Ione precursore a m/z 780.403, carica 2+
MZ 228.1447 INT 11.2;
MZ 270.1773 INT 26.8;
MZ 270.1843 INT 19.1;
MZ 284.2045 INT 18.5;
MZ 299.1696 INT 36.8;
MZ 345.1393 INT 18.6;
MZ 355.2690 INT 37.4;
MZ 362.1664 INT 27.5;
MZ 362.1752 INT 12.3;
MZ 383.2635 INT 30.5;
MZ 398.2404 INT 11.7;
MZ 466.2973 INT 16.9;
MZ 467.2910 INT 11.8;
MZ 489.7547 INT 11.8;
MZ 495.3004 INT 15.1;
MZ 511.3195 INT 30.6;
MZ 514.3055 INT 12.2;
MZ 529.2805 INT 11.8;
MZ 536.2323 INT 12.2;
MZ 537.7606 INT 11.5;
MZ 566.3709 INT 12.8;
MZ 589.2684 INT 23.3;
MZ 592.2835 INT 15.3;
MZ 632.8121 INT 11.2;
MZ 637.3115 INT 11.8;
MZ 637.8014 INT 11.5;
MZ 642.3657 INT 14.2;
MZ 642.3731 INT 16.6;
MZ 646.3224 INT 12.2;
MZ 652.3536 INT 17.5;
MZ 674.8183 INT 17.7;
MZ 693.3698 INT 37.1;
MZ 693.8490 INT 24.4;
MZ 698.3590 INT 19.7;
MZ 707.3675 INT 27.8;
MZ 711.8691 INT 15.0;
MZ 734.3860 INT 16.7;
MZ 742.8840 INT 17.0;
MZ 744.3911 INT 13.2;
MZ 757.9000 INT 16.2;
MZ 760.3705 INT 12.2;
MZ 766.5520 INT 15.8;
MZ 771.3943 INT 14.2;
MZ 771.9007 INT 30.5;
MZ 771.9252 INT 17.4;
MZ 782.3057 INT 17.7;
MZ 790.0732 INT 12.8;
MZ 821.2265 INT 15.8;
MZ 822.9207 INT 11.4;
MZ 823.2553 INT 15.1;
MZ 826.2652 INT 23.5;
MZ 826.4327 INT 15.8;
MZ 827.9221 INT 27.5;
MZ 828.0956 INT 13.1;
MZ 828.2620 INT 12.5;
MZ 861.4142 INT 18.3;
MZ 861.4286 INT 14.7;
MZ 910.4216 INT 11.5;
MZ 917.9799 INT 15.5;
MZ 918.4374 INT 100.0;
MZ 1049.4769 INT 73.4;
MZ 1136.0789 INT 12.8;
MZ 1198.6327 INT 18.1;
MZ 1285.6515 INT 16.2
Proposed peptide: VIGLQMGTNRGASQAG (prob. 99%)
Mods: none | Molecular formula: C63H110N22O22S | Calculated mass: 1558.7886 Da | Organism: Mus musculus | Neutral mass: 1558.791 Da | Order not shown by the fragments: V1-G3, R10-A12
Fragment matches:
| m/z | ion |
|---|---|
| 918.44 | y(10) |
| 1049.48 | y(11) |
| 355.27 | a(4) |
| 299.17 | internal GLQ |
| 511.32 | b(5) |
| 383.26 | b(4) |
| 771.90 | parent-NH3^2+ |
| 707.37 | b(14)^2+ |
| 362.17 | y(4) |
| 589.27 | y(12)^2+ |
| 698.36 | b(14)-H2O^2+ |
| 270.18 | b(3) |
| 345.14 | y(4)-NH3 |
| 861.41 | y(9) |
| 1198.63 | b(12) |
| 742.88 | b(15)^2+ |
| 1285.65 | b(13) |
| 642.37 | b(6) |
| 771.39 | parent-H2O^2+ |
| 646.32 | y(7) |
| 760.37 | y(8) |
| 637.31 | y(13)-NH3^2+ |

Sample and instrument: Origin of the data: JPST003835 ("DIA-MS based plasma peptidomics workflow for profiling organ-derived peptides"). Species: Mus musculus. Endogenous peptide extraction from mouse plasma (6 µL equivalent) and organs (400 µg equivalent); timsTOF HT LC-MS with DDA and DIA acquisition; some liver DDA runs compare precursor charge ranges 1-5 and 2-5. The sample: material: kidney; extract: endogenous peptide extract. Digestion enzyme: none used. Instrument used: timsTOF HT.